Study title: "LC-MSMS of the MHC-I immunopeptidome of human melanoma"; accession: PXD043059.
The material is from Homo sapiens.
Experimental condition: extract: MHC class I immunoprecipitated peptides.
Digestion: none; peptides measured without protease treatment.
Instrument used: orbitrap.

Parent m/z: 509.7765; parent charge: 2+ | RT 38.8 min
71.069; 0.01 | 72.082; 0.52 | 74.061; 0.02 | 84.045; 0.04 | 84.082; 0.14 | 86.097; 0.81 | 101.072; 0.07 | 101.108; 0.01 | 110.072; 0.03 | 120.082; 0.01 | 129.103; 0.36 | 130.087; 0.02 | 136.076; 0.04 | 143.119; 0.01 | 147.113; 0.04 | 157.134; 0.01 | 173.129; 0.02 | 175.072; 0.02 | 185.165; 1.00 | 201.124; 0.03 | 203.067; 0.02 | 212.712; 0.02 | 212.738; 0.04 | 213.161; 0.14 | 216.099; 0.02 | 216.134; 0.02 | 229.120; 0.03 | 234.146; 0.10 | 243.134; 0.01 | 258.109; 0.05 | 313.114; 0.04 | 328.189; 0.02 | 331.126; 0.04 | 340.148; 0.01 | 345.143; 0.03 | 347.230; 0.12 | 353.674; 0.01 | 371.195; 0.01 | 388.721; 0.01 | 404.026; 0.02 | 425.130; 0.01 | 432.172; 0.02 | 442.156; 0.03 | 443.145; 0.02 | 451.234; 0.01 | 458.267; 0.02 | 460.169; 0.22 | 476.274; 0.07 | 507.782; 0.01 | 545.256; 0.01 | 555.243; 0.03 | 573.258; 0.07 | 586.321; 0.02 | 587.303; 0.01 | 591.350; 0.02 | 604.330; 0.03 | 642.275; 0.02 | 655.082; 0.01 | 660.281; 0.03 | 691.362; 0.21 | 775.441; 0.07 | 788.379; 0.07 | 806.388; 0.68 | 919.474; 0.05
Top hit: VIDSQELSK, 99%
Error: +4.1 ppm
Matched intensity: 90%
Cleavages seen: 8 of 8
Source protein: Osteopontin (SPP1, P10451)
Location: 260-268
Residues whose order the peaks leave open: none
Matched peaks: 185.165 a2, 86.097 imm. L/I, 806.388 y7, 72.082 imm. V, 129.103 y1-H2O, 460.169 internal DSQE, 691.362 y6, 213.161 b2, 84.082 imm. K-NH3, 347.230 y3, 234.146 y2, 476.274 y4, 788.379 y7-H2O, 101.072 imm. Q, 919.474 y8, 258.109 internal QE, 331.126 internal DSQ, 84.045 imm. E-H2O, 313.114 internal DSQ-H2O, 147.113 y1, 345.143 internal SQE, 604.330 y5, 229.120 internal ID, 201.124 internal LS, 458.267 y4-H2O, 203.067 internal DS, 130.087 y1-NH3, 216.134 y2-H2O, 216.099 internal SQ, 173.129 internal LS-CO, 328.189 b3, 175.072 internal DS-CO, 586.321 y5-H2O, 587.303 y5-NH3, 371.195 internal QEL, 101.108 imm. K, 243.134 internal EL, 451.234 y8-H2O^2